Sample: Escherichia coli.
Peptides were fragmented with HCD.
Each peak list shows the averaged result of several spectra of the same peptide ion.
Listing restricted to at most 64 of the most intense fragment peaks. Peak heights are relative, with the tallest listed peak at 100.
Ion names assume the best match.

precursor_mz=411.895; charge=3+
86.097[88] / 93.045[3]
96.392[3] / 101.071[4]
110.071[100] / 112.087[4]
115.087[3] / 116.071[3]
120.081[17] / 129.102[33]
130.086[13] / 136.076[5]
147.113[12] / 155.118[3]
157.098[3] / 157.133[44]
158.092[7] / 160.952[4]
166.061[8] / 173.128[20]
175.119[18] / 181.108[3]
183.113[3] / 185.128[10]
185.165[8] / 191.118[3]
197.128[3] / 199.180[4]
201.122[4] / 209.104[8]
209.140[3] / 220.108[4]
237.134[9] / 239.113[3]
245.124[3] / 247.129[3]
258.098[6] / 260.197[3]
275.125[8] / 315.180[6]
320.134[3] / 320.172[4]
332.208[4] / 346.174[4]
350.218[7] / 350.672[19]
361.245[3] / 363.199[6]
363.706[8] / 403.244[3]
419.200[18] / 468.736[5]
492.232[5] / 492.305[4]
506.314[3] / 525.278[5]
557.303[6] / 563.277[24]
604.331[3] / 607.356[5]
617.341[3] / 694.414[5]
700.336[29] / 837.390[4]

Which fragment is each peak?
175.12,y1
363.20,y3
563.28,y5
700.34,y6
350.67,y6^2
837.39,y7
419.20,y7^2
468.74,y8^2
525.28,y9^2
185.13,b2
158.09,y1-NH3
245.12,y2-NH3
346.17,y3-NH3
157.13,a2
617.34,prec^2
181.11,internal-HA-CO
209.10,internal-HA
209.14,internal-VH-CO
237.13,internal-VH
247.13,internal-HH-CO
275.13,internal-HH
350.22,internal-LVH
86.10,Imm-L/I
110.07,Imm-H
112.09,Imm-R-NH3

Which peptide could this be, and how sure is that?
ALLVHHAETSR
Certainty: secure, 99%

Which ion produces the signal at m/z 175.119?
Ion: y1. m/z: 175.119. Corresponds to the last residue (R), charge 1+.